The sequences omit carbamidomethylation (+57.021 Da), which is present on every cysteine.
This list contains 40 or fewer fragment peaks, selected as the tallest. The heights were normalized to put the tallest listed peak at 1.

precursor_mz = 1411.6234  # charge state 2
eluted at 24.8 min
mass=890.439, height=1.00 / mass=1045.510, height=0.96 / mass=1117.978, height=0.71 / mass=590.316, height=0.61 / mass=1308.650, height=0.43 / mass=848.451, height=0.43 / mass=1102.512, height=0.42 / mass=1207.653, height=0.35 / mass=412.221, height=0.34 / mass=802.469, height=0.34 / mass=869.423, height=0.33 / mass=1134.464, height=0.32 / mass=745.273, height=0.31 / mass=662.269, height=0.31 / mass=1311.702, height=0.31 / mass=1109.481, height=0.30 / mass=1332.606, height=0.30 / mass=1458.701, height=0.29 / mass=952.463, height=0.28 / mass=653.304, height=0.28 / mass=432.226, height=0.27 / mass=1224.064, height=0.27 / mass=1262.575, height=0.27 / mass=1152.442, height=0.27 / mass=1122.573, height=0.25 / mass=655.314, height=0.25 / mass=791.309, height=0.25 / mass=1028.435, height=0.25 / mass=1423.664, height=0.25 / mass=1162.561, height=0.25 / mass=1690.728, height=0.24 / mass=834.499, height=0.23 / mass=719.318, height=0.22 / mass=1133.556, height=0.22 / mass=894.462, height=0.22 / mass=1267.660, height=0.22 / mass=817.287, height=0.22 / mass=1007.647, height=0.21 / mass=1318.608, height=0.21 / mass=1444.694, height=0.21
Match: ALYLEPSDGVSPTQETGEAQSQDDER [60%] or something unlisted [40%]
Measured neutral mass: 2821.232 Da
Marked peaks: 662.269 (y5), 1134.464 (y10), 1690.728 (y15), 590.316 (b5), 1045.510 (b10), 1458.701 (b14)

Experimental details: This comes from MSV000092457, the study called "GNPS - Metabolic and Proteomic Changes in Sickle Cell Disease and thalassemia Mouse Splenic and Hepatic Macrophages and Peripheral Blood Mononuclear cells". In terms of species, the sample is from Mus musculus. The study asks how macrophage metabolism and proteome are reprogrammed in two mouse models of beta-globin disorders: Berkeley sickle cell mice (Berk-ss) and beta-thalassemia mice (Hbbth3/+). Both are compared with background C57BL6/J mice. Spleen macrophages, liver macrophages and peripheral blood mononuclear cells were profiled by metabolomics and proteomics. Enzyme used for proteolysis: trypsin. MS instrument: timsTOF Pro 2.